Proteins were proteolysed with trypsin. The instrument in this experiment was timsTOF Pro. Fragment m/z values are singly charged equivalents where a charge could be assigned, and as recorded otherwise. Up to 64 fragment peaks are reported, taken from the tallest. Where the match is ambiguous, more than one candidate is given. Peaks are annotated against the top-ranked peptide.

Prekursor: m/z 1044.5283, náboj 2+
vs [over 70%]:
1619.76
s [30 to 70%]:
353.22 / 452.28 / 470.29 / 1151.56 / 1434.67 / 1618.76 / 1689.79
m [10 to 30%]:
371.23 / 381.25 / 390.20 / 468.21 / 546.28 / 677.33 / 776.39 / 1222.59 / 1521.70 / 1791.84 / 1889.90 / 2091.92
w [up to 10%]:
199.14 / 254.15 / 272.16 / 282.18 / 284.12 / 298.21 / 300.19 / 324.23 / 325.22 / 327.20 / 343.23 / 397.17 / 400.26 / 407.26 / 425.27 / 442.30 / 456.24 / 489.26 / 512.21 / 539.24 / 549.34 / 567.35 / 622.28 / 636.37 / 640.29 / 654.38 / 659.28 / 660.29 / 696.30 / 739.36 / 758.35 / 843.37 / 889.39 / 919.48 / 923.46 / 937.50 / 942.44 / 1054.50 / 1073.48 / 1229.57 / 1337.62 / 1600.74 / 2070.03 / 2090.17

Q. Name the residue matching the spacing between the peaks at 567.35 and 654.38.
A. Taking the difference yields 87.03, in agreement with serine (S), residue mass 87.03.

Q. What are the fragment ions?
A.
ion	m/z
y3 +NEK	390.20
y4 +V	489.26
y5 +G	546.28
y6 +M	677.33
y7 +V	776.39
y8 +F	923.46
y9 +M	1054.50
y10 +P	1151.56
y11 +A	1222.59
y12 +D	1337.62
y13 +P	1434.67
y14 +S	1521.70
y15 +P	1618.76
y16 +A	1689.79
y18 +VT	1889.90
b2 +VV	199.14
b3 +V	298.21
b5 +TA	470.29
b6 +P	567.35
b7 +S	654.38
b10 +PDA	937.50
y6-17	660.29
y15-18	1600.74
b4-18	381.25
b5-18	452.28
b6-18	549.34
b7-18	636.37
b10-18	919.48
a5	442.30
int(VTA-18)	254.15
int(VTA)	272.16
int(VVT-18)	282.18
int(PDA)	284.12
int(VVT)	300.19
int(VVTA)	371.23
int(PSPD)	397.17
int(PSPDA)	468.21
int(PDAPM)	512.21
int(PDAPMF)	659.28

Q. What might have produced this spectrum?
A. VVVTAPSPDAPMFVMGVNEK
ID confidence: 99%
Other contenders: none close